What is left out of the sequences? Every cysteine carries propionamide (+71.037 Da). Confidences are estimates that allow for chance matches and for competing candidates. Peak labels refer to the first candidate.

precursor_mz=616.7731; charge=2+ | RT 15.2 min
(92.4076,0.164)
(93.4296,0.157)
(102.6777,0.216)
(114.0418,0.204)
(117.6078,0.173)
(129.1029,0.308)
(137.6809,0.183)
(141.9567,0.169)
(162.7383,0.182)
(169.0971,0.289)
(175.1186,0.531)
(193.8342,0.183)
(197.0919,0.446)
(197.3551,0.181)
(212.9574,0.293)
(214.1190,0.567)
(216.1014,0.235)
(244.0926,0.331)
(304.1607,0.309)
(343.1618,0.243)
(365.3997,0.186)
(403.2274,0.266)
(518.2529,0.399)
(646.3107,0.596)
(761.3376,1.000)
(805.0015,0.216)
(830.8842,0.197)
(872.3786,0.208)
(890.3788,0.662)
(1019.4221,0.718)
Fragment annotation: 175.1186 (y1) | 304.1607 (y2) | 403.2274 (y3) | 518.2529 (y4) | 646.3107 (y5) | 761.3376 (y6) | 890.3788 (y7) | 1019.4221 (y8) | 214.1190 (b2) | 343.1618 (b3) | 872.3786 (y7-H2O) | 197.0919 (b2-NH3) | 244.0926 (NE internal)
Putative IDs:
1. VNEEDQDVER (confidence 99%)
Modifications: none | Molecular formula: C48H77N15O23 | Monoisotopic mass: 1231.5317 Da | Intensity explained: 64% | Cleavages seen: 8 of 9 | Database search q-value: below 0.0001 | Source protein: ATP-binding cassette sub-family B member 6 (ABCB6, A5D7P7)

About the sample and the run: The sample under study is from Bos taurus. Digestion protease: trypsin. Acquisition was done on Q Exactive HF.